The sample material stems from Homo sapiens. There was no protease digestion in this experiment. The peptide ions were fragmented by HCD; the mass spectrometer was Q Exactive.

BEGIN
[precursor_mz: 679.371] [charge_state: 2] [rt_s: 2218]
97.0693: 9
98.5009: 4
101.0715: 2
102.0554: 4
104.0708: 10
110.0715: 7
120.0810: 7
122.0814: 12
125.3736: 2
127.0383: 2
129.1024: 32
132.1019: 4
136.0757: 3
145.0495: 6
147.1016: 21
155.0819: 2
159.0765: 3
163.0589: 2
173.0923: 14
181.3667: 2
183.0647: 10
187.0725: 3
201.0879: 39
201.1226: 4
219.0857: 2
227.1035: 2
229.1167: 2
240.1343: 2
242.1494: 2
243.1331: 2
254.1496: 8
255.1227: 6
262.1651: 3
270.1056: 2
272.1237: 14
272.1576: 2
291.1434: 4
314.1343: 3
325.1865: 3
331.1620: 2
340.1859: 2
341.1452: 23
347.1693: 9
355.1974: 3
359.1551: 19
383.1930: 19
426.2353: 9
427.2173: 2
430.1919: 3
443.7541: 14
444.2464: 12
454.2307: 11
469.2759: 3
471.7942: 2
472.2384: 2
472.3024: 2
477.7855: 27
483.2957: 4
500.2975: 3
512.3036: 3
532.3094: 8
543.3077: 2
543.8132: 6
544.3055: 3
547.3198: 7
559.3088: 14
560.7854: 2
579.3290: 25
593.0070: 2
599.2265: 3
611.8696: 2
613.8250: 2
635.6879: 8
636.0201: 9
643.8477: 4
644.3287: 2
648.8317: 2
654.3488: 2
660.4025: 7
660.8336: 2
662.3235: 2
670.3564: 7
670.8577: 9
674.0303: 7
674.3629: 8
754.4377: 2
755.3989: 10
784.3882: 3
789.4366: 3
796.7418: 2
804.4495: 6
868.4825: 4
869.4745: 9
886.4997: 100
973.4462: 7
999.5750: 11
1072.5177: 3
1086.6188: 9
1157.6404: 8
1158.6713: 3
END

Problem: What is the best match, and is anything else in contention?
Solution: AEASLPEKKGNTL [secure, 99%]

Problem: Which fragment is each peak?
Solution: 886.50 is y(8); 201.09 is b(2); 579.33 is y(11)++; 341.15 is b(4)-H2O; 359.16 is b(4); 272.12 is b(3); 443.75 is y(8)++; 173.09 is a(2); 444.25 is a(5); 999.58 is y(9); 454.23 is b(5)-H2O; 670.86 is parent-NH3++; 869.47 is y(8)-NH3; 1086.62 is y(10); 1157.64 is y(11); 254.15 is int. ASL-H2O; 532.31 is y(5); 670.36 is parent-H2O++; 660.40 is y(6); 543.81 is y(10)++; 868.48 is y(8)-H2O; 483.30 is int. PEKK; 643.85 is y(12)++; 102.06 is E immonium; 132.10 is y(1); 201.12 is int. SL; 500.30 is y(9)++; 355.20 is int. PEK; 789.44 is y(7); 159.08 is int. AS; 427.22 is int. SLPE; 272.16 is int. ASL; 472.24 is b(5); 227.10 is int. PE; 331.16 is a(4); 613.83 is b(12)++; 340.19 is int. LPE

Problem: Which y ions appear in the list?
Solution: y1, y5, y6, y7, y8, y9, y10, y11 and y12.

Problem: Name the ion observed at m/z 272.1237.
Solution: The ion b(3) gives the peak at m/z 272.1237; it corresponds to the first 3 residues (AEA), charge 1+.